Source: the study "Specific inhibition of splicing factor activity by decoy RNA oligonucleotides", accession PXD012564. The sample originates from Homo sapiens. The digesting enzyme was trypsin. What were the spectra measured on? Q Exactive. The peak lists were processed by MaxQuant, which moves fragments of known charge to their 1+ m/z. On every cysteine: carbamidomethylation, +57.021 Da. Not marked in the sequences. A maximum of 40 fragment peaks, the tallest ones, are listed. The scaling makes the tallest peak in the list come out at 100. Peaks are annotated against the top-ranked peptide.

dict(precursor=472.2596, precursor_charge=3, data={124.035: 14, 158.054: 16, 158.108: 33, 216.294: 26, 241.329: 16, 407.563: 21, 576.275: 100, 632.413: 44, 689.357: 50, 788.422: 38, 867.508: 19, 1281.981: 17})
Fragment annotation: 576.275 y5, 689.357 y6 +L, 788.422 y7 +V
ID: NSILAQVLDQSAR
ID confidence: 0.90
Modified residues: none
Formula: C59H103N19O21
Precursor mass error: -0.4 ppm
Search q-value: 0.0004
Protein match: Programmed cell death protein 5 (PDCD5, O14737)
Species: Homo sapiens